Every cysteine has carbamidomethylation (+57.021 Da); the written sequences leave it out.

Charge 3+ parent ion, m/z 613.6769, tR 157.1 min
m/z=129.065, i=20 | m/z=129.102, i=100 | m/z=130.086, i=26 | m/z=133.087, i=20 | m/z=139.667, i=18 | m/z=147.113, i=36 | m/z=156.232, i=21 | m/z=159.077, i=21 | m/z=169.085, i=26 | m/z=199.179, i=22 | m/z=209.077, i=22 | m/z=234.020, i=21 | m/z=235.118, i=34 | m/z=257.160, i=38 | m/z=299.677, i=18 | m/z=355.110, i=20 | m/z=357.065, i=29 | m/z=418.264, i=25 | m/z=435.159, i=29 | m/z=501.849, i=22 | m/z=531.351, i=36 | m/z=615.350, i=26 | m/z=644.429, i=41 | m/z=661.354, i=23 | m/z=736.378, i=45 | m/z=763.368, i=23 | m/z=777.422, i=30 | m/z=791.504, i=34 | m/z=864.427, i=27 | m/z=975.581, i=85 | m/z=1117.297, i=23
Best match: (ac)-AFPHLQQPSFLLASLK (high)
Mods: acetylation on the N-terminus
Theoretical neutral mass: 1838.0091 Da
Share of listed intensity explained: 47%
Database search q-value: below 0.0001
Protein match: Sphingomyelin phosphodiesterase 4 (Smpd4, Q6ZPR5)
Location: 2-17
Residues the ladder does not order: A1-Q6, P8-S9, A13-L15
Ion assignments:
m/z 129.102: y1-18
m/z 130.086: y1-17
m/z 147.113: y1
m/z 418.264: y4
m/z 531.351: y5
m/z 644.429: y6
m/z 736.378: b6
m/z 791.504: y7
m/z 864.427: b7
m/z 975.581: y9

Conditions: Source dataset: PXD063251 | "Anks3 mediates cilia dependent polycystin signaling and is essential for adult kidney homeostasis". The biological material was derived from Mus musculus. The study asks how Anks3 mediates cilia-dependent polycystin signaling in the kidney. Anks3 was immunoprecipitated from primary kidney cell cultures of an inducible Pkd1 conditional mouse line, with (Pkd1 knockout) or without (wild type) in vitro doxycycline induction, three mice each. The Anks3 interactors and phosphorylation changes were compared by label-free proteomics. Sample details: strain: Pkd1 flox/flox; Pax8rtTA; TetOCre; material: primary kidney cell culture; extract: anti-Anks3 immunoprecipitate, 75 kDa gel band. Digested with trypsin. The mass spectrometer used for acquisition was Q Exactive Plus.